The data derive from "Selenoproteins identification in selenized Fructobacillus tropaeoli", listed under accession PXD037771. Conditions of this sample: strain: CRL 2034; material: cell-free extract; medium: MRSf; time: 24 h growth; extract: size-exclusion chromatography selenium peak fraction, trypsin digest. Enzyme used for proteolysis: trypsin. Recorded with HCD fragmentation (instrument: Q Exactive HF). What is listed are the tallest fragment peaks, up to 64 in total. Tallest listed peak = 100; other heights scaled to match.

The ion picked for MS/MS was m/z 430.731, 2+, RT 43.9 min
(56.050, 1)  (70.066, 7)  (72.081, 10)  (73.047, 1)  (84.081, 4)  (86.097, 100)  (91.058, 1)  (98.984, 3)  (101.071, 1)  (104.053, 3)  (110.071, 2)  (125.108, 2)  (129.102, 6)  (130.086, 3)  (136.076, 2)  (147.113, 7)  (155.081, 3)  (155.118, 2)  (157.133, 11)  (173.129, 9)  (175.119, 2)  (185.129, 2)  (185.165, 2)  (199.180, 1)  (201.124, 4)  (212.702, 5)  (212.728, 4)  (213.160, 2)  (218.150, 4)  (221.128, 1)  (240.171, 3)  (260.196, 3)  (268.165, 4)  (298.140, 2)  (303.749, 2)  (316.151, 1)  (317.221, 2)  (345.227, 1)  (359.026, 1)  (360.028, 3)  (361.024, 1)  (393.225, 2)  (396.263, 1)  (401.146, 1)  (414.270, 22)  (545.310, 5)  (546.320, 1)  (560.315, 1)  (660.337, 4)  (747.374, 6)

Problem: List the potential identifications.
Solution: LSDMPGIK
Conf.: 0.99

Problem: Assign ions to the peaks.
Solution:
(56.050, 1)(unknown)  (70.066, 7)(imm. P)  (72.081, 10)(unknown)  (73.047, 1)(unknown)  (84.081, 4)(imm. K-NH3)  (86.097, 100)(imm. L/I)  (91.058, 1)(unknown)  (98.984, 3)(unknown)  (101.071, 1)(unknown)  (104.053, 3)(imm. M)  (110.071, 2)(unknown)  (125.108, 2)(unknown)  (129.102, 6)(y1-H2O)  (130.086, 3)(y1-NH3)  (136.076, 2)(unknown)  (147.113, 7)(y1)  (155.081, 3)(internal-PG)  (155.118, 2)(unknown)  (157.133, 11)(unknown)  (173.129, 9)(a2)  (175.119, 2)(unknown)  (185.129, 2)(unknown)  (185.165, 2)(unknown)  (199.180, 1)(unknown)  (201.124, 4)(b2)  (212.702, 5)(unknown)  (212.728, 4)(unknown)  (213.160, 2)(unknown)  (218.150, 4)(unknown)  (221.128, 1)(unknown)  (240.171, 3)(unknown)  (260.196, 3)(y2)  (268.165, 4)(internal-PGI)  (298.140, 2)(b3-H2O)  (303.749, 2)(unknown)  (316.151, 1)(b3)  (317.221, 2)(y3)  (345.227, 1)(unknown)  (359.026, 1)(unknown)  (360.028, 3)(unknown)  (361.024, 1)(unknown)  (393.225, 2)(unknown)  (396.263, 1)(y4-H2O)  (401.146, 1)(internal-DMPG)  (414.270, 22)(y4)  (545.310, 5)(y5)  (546.320, 1)(unknown)  (560.315, 1)(unknown)  (660.337, 4)(y6)  (747.374, 6)(y7)